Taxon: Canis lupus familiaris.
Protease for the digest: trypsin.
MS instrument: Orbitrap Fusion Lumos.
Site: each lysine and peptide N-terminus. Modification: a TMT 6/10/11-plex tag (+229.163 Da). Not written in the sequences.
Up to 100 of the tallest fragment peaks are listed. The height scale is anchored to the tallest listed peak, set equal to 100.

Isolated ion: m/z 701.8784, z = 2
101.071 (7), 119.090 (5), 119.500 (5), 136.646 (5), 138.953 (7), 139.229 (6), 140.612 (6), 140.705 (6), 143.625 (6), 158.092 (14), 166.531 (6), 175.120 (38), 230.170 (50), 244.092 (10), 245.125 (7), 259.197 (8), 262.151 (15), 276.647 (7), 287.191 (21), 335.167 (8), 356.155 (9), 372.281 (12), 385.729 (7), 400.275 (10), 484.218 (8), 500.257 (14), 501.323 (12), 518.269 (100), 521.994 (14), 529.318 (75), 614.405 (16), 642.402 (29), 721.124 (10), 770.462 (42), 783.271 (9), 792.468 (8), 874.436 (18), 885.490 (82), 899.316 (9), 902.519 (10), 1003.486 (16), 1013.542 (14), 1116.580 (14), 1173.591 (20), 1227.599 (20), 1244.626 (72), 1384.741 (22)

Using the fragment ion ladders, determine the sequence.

Precursor at m/z 701.8784 and 2+, hence neutral mass 1401.742 Da.

The y series is read from the C-terminus and starts from water plus a proton (19.018):
y1 175.120: +156.102 = R
y2 262.151: +87.031 = S
y4 518.269: +256.118 = tentatively Q + Q
y 874.436: +356.167 = a gap (residues unknown)
y 1003.486: +129.050 = E
Last y -> MH+ (whole peptide): 399.26 = a gap that fits A + V, or G + L/I, after taking off the terminal +229.16 (order open)

Take a proton (1.007) as the start and read the b series from the N-terminus:
b1 287.191: +286.184 = G with the terminal +229.16
b2 400.275: +113.084 = L/I
b3 529.318: +129.043 = E
b4 642.402: +113.084 = L/I
b5 770.462: +128.060 = Q
b6 885.490: +115.028 = D
b7 1013.542: +128.052 = Q
Spacing between the final b ion and MH+ minus water: 371.20 = a gap (residues unknown)

Between the cleavages of b 1013.542 and y 262.151, by the precursor mass: 128.06 = Q

Peptide matched to the spectrum: GLELQDQQSR, computed mass 1401.741 Da. Note that the steps do not separate L from I.

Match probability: 99%
Assignments: Q immonium (101.071), y1-17 (158.092), y1 (175.120), cleaved tag (230.170), int QD (244.092), y2-17 (245.125), a1 (259.197), y2 (262.151), b1 (287.191), a2 (372.281), b2 (400.275), y4-18 (500.257), a3 (501.323), y4 (518.269), b3 (529.318), a4 (614.405), b4 (642.402), b5 (770.462), y7 (874.436), b6 (885.490), y8 (1003.486), b7 (1013.542)